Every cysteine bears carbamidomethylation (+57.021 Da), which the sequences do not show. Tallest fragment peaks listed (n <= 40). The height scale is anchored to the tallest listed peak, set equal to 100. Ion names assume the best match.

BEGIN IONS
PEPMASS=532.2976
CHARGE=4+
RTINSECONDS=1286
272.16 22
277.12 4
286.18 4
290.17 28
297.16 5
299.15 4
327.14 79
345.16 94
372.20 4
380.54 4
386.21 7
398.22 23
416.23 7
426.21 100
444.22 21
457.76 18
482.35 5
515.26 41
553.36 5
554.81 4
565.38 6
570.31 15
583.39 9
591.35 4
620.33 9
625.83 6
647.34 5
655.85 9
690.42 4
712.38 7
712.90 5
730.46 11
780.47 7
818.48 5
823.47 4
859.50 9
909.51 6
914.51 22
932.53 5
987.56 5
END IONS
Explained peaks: 647.34 y6; 914.51 y9; 457.76 y9^2; 570.31 y11^2; 380.54 y11^3; 515.26 y14^3; 482.35 b4; 583.39 b5; 730.46 b6; 859.50 b7; 987.56 b8; 372.20 y7-NH3^2; 625.83 y12-NH3^2; 565.38 b5-H2O; 386.21 internal EAGK
Sequences that fit: {"RVIITFEQPQPGLSEAGKR": "good"}
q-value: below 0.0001 | From protein: ABC transporter, ATP-binding protein (MXAN_0554, Q1DEV0) | Residues: 229-247 | Observed mass: 2125.161 Da

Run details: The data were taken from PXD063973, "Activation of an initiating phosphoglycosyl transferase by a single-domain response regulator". The sample analysed here came from Myxococcus xanthus DK 1622. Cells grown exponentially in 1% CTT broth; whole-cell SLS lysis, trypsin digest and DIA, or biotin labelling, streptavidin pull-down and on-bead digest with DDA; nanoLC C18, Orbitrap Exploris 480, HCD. Recorded for this sample: strain: DK1622 background; material: cells. The proteins underwent trypsin digestion. Mass spectrometer: Orbitrap Exploris 480. Fragmentation method: HCD.